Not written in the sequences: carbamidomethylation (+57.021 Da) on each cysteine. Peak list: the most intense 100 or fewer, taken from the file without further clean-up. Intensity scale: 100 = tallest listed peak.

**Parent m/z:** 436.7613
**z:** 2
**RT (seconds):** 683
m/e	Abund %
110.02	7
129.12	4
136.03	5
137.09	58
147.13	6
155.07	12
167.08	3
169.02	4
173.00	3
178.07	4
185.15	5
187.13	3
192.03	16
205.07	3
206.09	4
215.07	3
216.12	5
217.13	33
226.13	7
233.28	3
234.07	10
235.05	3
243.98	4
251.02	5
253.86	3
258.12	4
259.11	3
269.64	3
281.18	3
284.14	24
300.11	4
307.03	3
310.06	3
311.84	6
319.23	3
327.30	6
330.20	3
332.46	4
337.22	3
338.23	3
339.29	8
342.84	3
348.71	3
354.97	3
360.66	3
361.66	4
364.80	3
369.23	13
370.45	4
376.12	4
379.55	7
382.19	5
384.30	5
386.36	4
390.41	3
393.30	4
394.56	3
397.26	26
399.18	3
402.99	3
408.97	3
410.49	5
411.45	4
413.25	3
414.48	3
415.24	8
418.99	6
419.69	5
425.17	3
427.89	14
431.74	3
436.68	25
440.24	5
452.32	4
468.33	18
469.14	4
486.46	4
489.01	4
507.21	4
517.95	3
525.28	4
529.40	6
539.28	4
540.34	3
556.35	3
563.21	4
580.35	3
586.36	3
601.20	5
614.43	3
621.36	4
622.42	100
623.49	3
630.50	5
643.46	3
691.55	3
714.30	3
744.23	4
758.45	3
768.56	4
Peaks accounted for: 155.07: y1 +K[+8.0142], 339.29: y3 +IA, 468.33: y4 +E, 622.42: y6 +PG, 137.09: y1-18, 233.28: b2-18, 234.07: b2-17, 330.20: b3-18, 427.89: precursor-18^2+, 469.14: y4 isotope, 623.49: y6 isotope
Leading candidate: NK[+8.0142]PGEIAK[+8.0142] (prob. 0.99)
Theoretical neutral mass: 871.5098 Da; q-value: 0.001; Protein: Serine/threonine-protein kinase VRK1 (VRK1, Q99986); Species: Homo sapiens

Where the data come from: Organism(s): Homo sapiens. Sample details: strain: HEK293 Flp-In T-REx; material: whole cell lysate; medium: SILAC DMEM high glucose with 10% dialyzed FBS; time: 72 h after siRNA transfection; silac mix: TRABD siRNA versus non-targeting siRNA. Proteolysis was carried out with trypsin. Acquisition details: instrument Orbitrap Ascend, fragmentation HCD. The fragment scans are low resolution (about ±0.5 m/z).